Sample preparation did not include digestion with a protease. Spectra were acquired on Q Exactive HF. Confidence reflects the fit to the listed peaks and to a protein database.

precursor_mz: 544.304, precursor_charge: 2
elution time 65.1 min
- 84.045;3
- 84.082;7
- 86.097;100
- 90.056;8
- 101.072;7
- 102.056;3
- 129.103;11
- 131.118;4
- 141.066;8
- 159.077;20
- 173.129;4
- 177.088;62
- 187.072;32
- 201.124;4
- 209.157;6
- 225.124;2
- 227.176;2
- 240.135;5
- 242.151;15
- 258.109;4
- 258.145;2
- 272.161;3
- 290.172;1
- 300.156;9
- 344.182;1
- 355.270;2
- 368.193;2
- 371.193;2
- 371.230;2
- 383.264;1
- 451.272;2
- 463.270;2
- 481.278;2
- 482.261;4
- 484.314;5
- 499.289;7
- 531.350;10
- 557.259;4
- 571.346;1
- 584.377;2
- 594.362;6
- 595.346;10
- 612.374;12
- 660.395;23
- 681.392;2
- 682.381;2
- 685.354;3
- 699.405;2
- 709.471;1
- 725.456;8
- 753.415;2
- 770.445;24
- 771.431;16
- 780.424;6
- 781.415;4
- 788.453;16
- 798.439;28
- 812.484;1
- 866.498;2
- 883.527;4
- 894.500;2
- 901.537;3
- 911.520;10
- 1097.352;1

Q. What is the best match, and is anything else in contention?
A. GEIQEKLLSA - very strong, 99%

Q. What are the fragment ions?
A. {"y1": 90.056, "y2": 177.088, "y3": 290.172, "y5": 531.350, "y6": 660.395, "y7": 788.453, "y8": 901.537, "y8 2+": 451.272, "b2": 187.072, "b3": 300.156, "b5": 557.259, "b6": 685.354, "b7": 798.439, "b8": 911.520, "y7-H2O": 770.445, "y7-NH3": 771.431, "y8-H2O": 883.527, "b7-H2O": 780.424, "b7-NH3": 781.415, "b8-NH3": 894.500, "a2": 159.077, "a3": 272.161, "LS-CO internal": 173.129, "LS internal": 201.124, "LL internal": 227.176, "EK-H2O internal": 240.135, "IQ internal": 242.151, "QE internal": 258.109, "EK internal": 258.145, "KLL internal": 355.270, "EIQ internal": 371.193, "EKL internal": 371.230, "EKLL internal": 484.314, "IQEK internal": 499.289, "imm(E-H2O)": 84.045, "imm(K-NH3)": 84.082, "imm(L/I)": 86.097, "imm(Q)": 101.072, "imm(E)": 102.056}

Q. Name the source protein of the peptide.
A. Epiplakin (EPPK1, P58107), residues 2294 to 2303.

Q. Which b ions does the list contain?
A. b2, b3, b5, b6, b7 and b8.